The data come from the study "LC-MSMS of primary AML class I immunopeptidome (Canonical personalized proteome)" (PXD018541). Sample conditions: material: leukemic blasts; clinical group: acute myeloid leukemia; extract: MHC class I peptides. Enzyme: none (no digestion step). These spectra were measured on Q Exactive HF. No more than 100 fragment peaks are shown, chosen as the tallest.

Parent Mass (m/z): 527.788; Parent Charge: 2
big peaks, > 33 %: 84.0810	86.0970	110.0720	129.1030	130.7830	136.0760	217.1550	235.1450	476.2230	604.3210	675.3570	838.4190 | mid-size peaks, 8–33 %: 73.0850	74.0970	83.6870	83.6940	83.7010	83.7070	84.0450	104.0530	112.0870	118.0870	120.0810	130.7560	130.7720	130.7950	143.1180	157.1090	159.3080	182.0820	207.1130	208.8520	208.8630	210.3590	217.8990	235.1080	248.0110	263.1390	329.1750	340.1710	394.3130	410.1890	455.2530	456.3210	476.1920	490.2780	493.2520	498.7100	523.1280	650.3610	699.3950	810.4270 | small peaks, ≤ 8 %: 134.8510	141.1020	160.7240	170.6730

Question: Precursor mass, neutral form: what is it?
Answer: 1053.561 Da, where the mass equals 2 times (m/z − 1.00728).

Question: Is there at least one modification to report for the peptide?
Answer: No, none.

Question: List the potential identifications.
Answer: RGFDKAYVV
Confidence: 0.99

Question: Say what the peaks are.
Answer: y1 118.0870, y2 217.1550, b4 476.2230, b5 604.3210, b6 675.3570, b7 838.4190, b6-H2O^2 329.1750, a7 810.4270, Imm-K-NH3 84.0810, Imm-R-NH3 112.0870, Imm-F 120.0810, Imm-Y 136.0760

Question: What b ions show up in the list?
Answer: b4, b5, b6 and b7.

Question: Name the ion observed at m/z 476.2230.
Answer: The annotation at m/z 476.2230 is b4, which stands for the first 4 residues (RGFD), charge 1+.

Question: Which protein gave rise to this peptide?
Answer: Barrier-to-autointegration factor (BANF1, O75531), residues 37 to 45.